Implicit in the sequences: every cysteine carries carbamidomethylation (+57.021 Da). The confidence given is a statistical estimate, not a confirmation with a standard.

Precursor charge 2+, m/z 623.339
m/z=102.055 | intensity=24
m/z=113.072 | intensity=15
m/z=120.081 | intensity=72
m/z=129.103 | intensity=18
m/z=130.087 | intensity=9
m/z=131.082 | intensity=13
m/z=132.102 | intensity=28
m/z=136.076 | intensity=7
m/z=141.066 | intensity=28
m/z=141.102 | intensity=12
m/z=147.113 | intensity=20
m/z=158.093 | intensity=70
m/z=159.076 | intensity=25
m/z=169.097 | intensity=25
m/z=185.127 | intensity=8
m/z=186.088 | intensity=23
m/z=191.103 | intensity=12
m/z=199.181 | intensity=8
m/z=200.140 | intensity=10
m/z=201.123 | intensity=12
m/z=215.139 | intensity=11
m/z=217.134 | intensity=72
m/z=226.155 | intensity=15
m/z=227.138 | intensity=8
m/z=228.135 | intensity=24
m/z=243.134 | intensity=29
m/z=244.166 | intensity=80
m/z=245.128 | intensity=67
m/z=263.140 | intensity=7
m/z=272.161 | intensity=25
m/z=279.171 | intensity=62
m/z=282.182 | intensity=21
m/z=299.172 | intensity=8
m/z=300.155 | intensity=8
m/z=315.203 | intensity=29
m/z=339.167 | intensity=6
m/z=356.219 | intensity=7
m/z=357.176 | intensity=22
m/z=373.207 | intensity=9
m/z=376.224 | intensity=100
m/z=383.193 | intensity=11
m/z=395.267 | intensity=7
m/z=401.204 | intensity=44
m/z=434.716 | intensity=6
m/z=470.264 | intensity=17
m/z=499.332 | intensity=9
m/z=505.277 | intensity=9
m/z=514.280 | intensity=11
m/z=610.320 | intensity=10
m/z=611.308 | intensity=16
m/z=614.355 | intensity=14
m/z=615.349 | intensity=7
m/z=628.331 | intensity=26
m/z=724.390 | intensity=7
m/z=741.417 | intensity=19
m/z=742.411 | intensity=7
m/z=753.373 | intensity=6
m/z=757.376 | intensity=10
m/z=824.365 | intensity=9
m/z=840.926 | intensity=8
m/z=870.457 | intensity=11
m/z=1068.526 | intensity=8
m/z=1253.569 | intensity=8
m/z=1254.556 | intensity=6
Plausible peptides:
1. SALEINIEPFL	0.99
Modified residues: none; Elemental formula: C58H92N12O18; Theoretical neutral mass: 1244.6653 Da; Share of listed intensity explained: 66%; Bonds covered: 8 of 10; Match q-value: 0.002; Protein: Phenylalanine--tRNA ligase beta subunit (FARSB, Q5ZJ61); Organism: Gallus gallus; Neutral mass: 1244.663 Da; Residues whose order the peaks leave open: S1-A2, I5-N6
Fragment annotation: imm. E (102.055), imm. F (120.081), a2+ (131.082), y1+ (132.102), b2-H2O+ (141.066), b2+ (159.076), internal AL (185.127), internal IN-CO (200.140), internal LE-CO (215.139), internal PF-CO (217.134), internal IN (228.135), internal LE (243.134), a3+ (244.166), internal PF (245.128), b3+ (272.161), y2+ (279.171), internal EIN-H2O (339.167), internal LEI (356.219), internal EIN (357.176), a4+ (373.207), y3+ (376.224), b4-H2O+ (383.193), b4+ (401.204), internal LEIN (470.264), b6-H2O+ (610.320), b6-NH3+ (611.308), b6+ (628.331), b7-NH3+ (724.390), b7+ (741.417), b8+ (870.457)

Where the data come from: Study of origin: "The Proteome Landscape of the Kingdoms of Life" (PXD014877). Recorded for this sample: organism: Gallus gallus; fraction: high-pH fraction 7. Peptides were produced with trypsin as the protease. The measurements used Q Exactive as the mass spectrometer and HCD for fragmentation.